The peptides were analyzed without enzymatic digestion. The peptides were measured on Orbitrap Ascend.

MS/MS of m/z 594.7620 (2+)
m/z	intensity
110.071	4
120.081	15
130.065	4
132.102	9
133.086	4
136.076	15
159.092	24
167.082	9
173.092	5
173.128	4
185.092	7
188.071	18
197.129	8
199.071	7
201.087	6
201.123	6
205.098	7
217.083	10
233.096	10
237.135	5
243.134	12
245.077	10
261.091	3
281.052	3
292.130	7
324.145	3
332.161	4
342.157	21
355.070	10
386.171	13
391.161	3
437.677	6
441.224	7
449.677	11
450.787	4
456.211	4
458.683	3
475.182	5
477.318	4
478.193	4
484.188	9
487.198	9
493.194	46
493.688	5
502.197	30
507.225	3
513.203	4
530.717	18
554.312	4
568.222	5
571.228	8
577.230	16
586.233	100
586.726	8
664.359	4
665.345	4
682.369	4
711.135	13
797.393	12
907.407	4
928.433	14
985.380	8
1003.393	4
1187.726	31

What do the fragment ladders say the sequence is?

Precursor m/z 594.7620, charge 2+, neutral mass 1187.509 Da.

We read the y series from the C-terminus, starting from water plus a proton (19.018):
y1 205.098: +186.080 = W
y2 342.157: +137.059 = H
y3 441.224: +99.067 = V
y4 554.312: +113.088 = L/I
y5 682.369: +128.057 = Q
y6 797.393: +115.024 = D
y7 928.433: +131.040 = M
Subtract the last y ion from the whole peptide (MH+): 260.08 = maybe E + M; order not shown

So far the sequence reads <260.08>MDQLVHW, with masses in place of the unread parts. Each L may be isoleucine.

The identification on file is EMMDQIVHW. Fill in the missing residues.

Gap 260.08 -> EM (260.083)
The peptide's calculated mass is 1187.510 Da.

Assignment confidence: high
Interpreted peaks: 205.098 y1, 342.157 y2, 441.224 y3, 554.312 y4, 682.369 y5, 797.393 y6, 928.433 y7, 261.091 b2, 324.145 y2-H2O, 665.345 y5-NH3, 456.211 y7-NH3²⁺, 233.096 a2, 110.071 imm(H), 159.092 imm(W)